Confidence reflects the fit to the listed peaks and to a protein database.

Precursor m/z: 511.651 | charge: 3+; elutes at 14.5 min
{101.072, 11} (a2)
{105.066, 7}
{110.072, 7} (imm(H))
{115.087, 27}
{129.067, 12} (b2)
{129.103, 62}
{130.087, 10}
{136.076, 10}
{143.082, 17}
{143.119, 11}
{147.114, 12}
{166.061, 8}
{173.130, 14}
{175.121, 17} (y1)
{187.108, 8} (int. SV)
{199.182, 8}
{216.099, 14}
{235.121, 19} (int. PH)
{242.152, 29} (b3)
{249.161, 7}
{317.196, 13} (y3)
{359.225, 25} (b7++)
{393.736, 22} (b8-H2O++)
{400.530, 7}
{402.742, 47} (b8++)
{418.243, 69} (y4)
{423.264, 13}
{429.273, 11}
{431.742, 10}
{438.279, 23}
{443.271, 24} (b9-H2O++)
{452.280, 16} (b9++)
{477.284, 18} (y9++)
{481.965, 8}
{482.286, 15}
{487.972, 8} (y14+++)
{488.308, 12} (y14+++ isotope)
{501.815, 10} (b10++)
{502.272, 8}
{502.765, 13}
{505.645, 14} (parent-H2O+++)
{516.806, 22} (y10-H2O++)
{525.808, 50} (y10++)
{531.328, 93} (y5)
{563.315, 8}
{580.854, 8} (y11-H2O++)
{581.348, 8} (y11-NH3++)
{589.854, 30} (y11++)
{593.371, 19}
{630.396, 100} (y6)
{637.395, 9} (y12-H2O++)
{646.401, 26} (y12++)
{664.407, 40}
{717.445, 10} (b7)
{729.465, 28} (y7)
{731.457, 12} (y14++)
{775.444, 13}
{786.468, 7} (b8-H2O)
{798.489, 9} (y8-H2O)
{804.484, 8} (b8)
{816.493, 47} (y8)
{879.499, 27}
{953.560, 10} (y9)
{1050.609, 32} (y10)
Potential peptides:
#1 AGIIKPHSVVITAAR, 0.99
Mods: none; Elemental formula: C69H121N21O18; Bonds covered: 13 of 14; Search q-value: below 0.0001; From protein: tetrahydrofolate synthase (DEACI_0067, A0A8S0Y1E5); Organism: Acididesulfobacillus acetoxydans; Precursor neutral mass: 1531.931 Da; Order not fixed by the main ion series: none
Likely also present: AASQAGIYIK, charge 2, m/z 511.29; its peaks: b2 (143.082), y1 (147.114), y3 (423.264), y5 (593.371), y6 (664.407), y8 (879.499)

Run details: The sample was taken from Acididesulfobacillus acetoxydans. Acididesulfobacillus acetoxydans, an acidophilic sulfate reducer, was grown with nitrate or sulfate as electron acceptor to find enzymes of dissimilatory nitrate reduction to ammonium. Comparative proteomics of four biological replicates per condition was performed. The sample: strain: DSM 29876; material: cells; medium: anoxic basal medium with glycerol and yeast extract; time: mid-exponential phase; treatment: sulfate as electron acceptor (20 mM sulfate). Digestion protease: trypsin. Note that the data were acquired on Orbitrap Exploris 480 with HCD fragmentation.